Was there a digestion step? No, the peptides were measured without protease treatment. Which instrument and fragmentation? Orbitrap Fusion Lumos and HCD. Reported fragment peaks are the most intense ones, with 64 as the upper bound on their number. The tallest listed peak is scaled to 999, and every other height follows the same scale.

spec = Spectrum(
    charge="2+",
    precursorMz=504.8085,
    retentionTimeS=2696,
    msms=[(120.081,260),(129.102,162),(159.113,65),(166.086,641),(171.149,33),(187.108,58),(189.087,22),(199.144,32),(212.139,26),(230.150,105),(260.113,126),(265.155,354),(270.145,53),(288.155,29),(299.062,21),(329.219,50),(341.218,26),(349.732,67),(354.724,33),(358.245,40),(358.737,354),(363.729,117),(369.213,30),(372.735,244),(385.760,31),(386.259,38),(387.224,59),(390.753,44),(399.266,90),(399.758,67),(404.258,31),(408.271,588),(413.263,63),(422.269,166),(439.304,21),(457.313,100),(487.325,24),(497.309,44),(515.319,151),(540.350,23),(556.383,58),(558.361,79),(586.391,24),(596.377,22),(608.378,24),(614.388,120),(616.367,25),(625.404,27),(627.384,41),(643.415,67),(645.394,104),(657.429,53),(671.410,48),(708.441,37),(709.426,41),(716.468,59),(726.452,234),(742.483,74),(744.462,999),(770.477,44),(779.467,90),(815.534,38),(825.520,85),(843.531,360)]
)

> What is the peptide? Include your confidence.
TKKVTSVVF (99%)

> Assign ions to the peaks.
166.086  y1
265.155  y2
779.467  y7
230.150  b2
358.245  b3
457.313  b4
558.361  b5
645.394  b6
744.462  b7
372.735  b7 2+
843.531  b8
422.269  b8 2+
212.139  b2-H2O
341.218  b3-NH3
439.304  b4-H2O
540.350  b5-H2O
627.384  b6-H2O
726.452  b7-H2O
363.729  b7-H2O 2+
825.520  b8-H2O
413.263  b8-H2O 2+
716.468  a7
815.534  a8
159.113  int SV-CO
171.149  int VV-CO
187.108  int SV
189.087  int TS
199.144  int VV
270.145  int VTS-H2O
288.155  int VTS
329.219  int KVT
387.224  int VTSV
120.081  Imm-F

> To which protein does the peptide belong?
Pre-mRNA-processing factor 19 (PRPF19, Q9UMS4), residues 264 to 272.

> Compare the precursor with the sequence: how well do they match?
By calculation the m/z is 504.8080, which means an error of +0.9 ppm.